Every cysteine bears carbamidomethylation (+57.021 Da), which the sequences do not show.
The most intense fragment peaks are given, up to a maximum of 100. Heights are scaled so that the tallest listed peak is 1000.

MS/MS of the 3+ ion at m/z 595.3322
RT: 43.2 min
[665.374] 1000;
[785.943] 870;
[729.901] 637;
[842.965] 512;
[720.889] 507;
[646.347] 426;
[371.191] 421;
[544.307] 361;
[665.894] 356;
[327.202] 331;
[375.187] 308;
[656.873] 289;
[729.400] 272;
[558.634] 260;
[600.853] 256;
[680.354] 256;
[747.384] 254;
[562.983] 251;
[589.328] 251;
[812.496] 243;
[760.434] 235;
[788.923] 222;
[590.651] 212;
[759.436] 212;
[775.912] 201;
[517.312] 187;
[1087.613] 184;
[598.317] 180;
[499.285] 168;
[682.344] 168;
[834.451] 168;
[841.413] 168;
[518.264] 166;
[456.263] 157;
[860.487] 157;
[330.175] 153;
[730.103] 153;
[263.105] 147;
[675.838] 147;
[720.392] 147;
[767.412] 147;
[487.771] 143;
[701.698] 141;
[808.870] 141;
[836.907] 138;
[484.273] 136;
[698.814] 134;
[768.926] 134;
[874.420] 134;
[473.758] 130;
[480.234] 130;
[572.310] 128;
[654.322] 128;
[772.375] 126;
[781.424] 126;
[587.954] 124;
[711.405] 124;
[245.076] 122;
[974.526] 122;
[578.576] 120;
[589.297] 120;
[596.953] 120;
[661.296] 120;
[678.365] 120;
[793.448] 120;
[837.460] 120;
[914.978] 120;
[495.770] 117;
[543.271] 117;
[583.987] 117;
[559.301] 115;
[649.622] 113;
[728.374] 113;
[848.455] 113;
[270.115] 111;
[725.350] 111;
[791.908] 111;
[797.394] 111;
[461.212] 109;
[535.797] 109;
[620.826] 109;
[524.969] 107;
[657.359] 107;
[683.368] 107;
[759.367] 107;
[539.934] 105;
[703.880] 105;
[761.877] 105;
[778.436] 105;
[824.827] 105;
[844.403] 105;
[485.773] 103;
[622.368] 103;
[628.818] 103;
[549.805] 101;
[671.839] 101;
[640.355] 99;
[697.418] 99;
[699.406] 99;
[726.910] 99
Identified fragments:
517.312  y4
646.347  y5 +E
759.436  y6 +L
860.487  y7 +T
974.526  y8 +N
487.771  y8^2+
1087.613  y9 +L
544.307  y9^2+
600.853  y10^2+ +I
665.374  y11^2+ +E
729.400  y12^2+ +Q
785.943  y13^2+ +L
842.965  y14^2+ +N
327.202  b3 +VNL
535.797  y9-NH3^2+
720.392  y12-H2O^2+
720.889  y12-NH3^2+
834.451  y14-NH3^2+
680.354  b6-NH3
793.448  b7-NH3
589.328  parent-H2O^3+
371.191  int(LQE)
484.273  int(LQEI)
Rank 1: VNLQEILNTLEVDRK - 0.99
Calculated mass: 1782.9840 Da
Intensity explained: 38%
Neutral mass: 1782.975 Da

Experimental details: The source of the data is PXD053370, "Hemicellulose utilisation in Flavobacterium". Organism(s): Flavobacterium sp. F52. Protein digestion was performed with trypsin. Acquisition instrument: Orbitrap Fusion.